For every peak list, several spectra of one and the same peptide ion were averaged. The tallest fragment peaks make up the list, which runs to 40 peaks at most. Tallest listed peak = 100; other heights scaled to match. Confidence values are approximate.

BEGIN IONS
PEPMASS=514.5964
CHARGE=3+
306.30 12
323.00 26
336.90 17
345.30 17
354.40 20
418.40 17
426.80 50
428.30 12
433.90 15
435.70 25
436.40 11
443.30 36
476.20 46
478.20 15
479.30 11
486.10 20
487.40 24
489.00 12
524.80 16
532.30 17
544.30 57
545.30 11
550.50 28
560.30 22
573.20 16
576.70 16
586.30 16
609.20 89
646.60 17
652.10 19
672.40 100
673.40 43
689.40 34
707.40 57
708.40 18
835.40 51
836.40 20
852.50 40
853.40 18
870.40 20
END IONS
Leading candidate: Q(pyro)HNIPVYYTAQPK
How sure: 0.99
Chemical formula: C72H104N18O20
Calculated monoisotopic mass: 1540.7674 Da
Protein's organism: Escherichia coli
Order not shown by the fragments: Q1-I4, A10-K13
Marked peaks: b6++ 336.90 | y6++ 354.40 | b7++ 418.40 | y7++ 435.70 | y4+ 443.30 | b4+ 476.20 | y5+ 544.30 | b9++ 550.50 | b5+ 573.20 | b6+ 672.40 | b6+ isotope 673.40 | y6+ 707.40 | y6+ isotope 708.40 | b7+ 835.40 | b7+ isotope 836.40 | y7+ 870.40

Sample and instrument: The origin of the sample is Escherichia coli. The data were collected using CID fragmentation. The fragment scans are low resolution (about ±0.5 m/z).